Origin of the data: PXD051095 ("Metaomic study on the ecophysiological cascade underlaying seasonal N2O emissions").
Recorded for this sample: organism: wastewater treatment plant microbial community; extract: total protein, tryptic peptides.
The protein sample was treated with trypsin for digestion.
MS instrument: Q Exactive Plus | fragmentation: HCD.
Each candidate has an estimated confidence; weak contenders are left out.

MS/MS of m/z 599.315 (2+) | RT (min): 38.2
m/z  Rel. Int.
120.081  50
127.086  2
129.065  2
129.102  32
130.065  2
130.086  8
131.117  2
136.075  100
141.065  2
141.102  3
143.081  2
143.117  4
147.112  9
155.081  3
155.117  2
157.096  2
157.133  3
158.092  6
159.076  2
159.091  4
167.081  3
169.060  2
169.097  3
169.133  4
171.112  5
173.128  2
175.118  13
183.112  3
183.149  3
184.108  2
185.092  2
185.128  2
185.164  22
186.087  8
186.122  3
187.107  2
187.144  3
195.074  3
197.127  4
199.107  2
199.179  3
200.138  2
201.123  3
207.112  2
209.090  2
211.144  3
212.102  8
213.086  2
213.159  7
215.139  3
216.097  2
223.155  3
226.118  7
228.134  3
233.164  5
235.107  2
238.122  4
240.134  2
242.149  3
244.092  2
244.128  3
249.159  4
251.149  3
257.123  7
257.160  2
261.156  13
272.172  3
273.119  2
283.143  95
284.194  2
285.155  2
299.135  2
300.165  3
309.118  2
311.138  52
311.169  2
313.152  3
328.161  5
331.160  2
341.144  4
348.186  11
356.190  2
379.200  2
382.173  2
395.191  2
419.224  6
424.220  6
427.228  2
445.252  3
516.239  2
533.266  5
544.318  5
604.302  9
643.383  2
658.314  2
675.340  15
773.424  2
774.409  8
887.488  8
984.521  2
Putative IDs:
1. YFLVAANASNK (99%)
Mods: none; Theoretical neutral mass: 1196.6190 Da; Explained intensity: 73%; Bonds covered: 9 of 10; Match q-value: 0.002; Stretches of unproven order: Y1-F2
Marked peaks:
147.112	y1
261.156	y2
348.186	y3
419.224	y4
533.266	y5
604.302	y6
675.340	y7
774.409	y8
887.488	y9
311.138	b2
424.220	b3
129.102	y1-H2O
130.086	y1-NH3
244.128	y2-NH3
331.160	y3-NH3
516.239	y5-NH3
658.314	y7-NH3
283.143	a2
141.065	AS-H2O internal
143.081	AA internal
143.117	VA-CO internal
158.092	AN-CO internal
159.076	AS internal
171.112	VA internal
185.164	LV-CO internal
186.087	AN internal
213.159	LV internal
242.149	VAA internal
257.123	AAN internal
273.119	NAS internal
284.194	LVA internal
328.161	AANA internal
356.190	VAAN internal
120.081	imm. F
136.075	imm. Y